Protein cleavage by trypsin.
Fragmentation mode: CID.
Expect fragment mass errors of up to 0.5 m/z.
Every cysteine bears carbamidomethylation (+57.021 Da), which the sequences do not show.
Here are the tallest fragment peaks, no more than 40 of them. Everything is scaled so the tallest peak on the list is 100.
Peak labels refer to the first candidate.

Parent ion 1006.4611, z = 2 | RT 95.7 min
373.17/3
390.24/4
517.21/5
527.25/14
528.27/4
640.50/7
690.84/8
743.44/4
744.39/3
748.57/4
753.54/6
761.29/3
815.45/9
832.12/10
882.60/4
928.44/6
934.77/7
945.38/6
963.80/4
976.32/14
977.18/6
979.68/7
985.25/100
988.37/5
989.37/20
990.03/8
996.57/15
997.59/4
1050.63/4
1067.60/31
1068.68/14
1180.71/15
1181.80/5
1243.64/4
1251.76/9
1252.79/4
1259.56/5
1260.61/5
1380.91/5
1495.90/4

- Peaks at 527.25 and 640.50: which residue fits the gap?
  Observed difference: 113.25. Matching residue: leucine or isoleucine (L/I). Residue mass: 113.08.

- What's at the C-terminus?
  Lysine (K).

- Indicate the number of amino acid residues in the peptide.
  The peptide is 17 residues long.

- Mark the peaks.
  {"390.24": "y3 +NEK", "527.25": "y4 +H", "640.50": "y5 +I", "753.54": "y6 +L", "882.60": "y7 +E", "996.57": "y8 +N", "1067.60": "y9 +A", "1180.71": "y10 +L", "1251.76": "y11 +A", "1380.91": "y12 +E", "690.84": "y12 2+", "1495.90": "y13 +D", "748.57": "y13 2+", "517.21": "b4", "761.29": "b6 +DE", "945.38": "b8 +AL", "1259.56": "b11 +ANE", "373.17": "y3-NH3", "979.68": "y8-NH3", "1050.63": "y9-NH3", "743.44": "b6-H2O", "815.45": "b7-NH3", "928.44": "b8-NH3", "528.27": "y4 13C", "1068.68": "y9 13C", "1181.80": "y10 13C", "1252.79": "y11 13C", "1260.61": "b11 13C"}

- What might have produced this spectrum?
  (+43.01)-TNEEDEALANELIHNEK
Reliability: very likely

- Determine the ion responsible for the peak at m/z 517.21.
  That's b4 at m/z 517.21, in other words the first 4 residues (TNEE), charge 1+.

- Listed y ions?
  y3, y4, y5, y6, y7, y8, y9, y10, y11, y12 and y13.

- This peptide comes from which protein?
  Aminodeoxychorismate synthase component 1 (pabB, P28820), residues 291 to 307.

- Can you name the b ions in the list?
  b4, b6, b8 and b11.